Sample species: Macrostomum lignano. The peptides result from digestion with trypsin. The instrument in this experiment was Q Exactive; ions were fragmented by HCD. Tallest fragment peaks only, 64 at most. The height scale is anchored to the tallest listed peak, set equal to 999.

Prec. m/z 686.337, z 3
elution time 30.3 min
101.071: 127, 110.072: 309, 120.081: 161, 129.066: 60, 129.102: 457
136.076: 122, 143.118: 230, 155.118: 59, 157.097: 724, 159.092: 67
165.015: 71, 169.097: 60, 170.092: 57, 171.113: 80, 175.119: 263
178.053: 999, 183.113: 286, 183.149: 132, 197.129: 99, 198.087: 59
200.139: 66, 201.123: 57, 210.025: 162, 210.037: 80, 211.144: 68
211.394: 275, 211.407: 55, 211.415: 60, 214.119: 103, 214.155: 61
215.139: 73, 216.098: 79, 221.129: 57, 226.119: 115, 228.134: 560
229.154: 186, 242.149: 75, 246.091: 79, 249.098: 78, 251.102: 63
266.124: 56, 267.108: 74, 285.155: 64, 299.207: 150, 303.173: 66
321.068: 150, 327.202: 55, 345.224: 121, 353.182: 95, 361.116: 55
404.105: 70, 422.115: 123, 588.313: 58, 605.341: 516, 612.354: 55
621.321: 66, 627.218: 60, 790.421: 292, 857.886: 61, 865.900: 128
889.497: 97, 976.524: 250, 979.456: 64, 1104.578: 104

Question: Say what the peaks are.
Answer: {"175.119": "y1+ +R", "345.224": "y3+ +GI", "605.341": "y5+ +PY", "303.173": "y5++", "790.421": "y7+ +GQ", "889.497": "y8+ +V", "976.524": "y9+ +S", "1104.578": "y10+ +Q", "621.321": "y11++ +H", "865.900": "y15++", "979.456": "y18++ +GAV", "157.097": "b2+ +VG", "228.134": "b3+ +A", "327.202": "b4+ +V", "588.313": "y5-NH3+", "129.102": "a2+", "200.139": "a3+", "299.207": "a4+", "129.066": "internal-GA", "143.118": "internal-AV-CO", "171.113": "internal-AV", "198.087": "internal-QS-H2O", "214.119": "internal-VN", "216.098": "internal-QS", "226.119": "internal-QP", "246.091": "internal-NM", "249.098": "internal-EH-H2O", "266.124": "internal-HQ", "267.108": "internal-EH", "285.155": "internal-AVN", "361.116": "internal-NMD", "101.071": "Q immonium", "110.072": "H immonium", "136.076": "Y immonium"}

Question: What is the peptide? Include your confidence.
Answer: VGAVNMDEHQSVGQPYGIR 99%